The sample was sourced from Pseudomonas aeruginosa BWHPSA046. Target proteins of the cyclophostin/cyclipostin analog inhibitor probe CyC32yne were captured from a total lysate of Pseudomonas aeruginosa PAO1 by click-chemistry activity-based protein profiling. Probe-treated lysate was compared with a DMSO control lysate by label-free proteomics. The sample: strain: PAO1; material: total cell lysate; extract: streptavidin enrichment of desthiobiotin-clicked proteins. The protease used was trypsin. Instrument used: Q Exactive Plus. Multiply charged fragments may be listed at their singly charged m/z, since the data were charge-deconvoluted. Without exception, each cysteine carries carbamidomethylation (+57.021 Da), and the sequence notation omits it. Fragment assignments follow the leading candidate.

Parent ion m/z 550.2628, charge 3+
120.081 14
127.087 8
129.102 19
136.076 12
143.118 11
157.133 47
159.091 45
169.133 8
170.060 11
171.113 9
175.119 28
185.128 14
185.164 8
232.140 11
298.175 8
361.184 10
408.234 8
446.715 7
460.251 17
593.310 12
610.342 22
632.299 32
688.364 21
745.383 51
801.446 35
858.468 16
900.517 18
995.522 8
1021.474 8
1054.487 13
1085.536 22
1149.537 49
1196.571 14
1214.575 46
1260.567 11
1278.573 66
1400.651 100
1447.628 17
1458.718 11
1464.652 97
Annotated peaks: 175.119 -> y1; 446.715 -> y7(2+); 1021.474 -> y8; 1149.537 -> y9; 1278.573 -> y10; 1464.652 -> y11; 185.128 -> b2; 1085.536 -> y9-CH4SO; 1214.575 -> y10-CH4SO; 1260.567 -> y10-H2O; 1400.651 -> y11-CH4SO; 1447.628 -> y11-NH3; 157.133 -> a2; 143.118 -> internal LG-CO; 171.113 -> internal LG; 159.091 -> immonium W
ID: ALWEQELGEM[+15.9949]RDR 99%
PTMs: oxidation on M10
Theoretical neutral mass: 1647.7675 Da
Matched intensity: 60%
Bonds covered: 6 of 12
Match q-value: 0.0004
Protein match: Aspartate aminotransferase (aspC, P72173)
Protein positions: 307-319
Protein's organism: Pseudomonas aeruginosa
Observed mass: 1647.767 Da
Order not shown by the fragments: A1-L2, L7-D12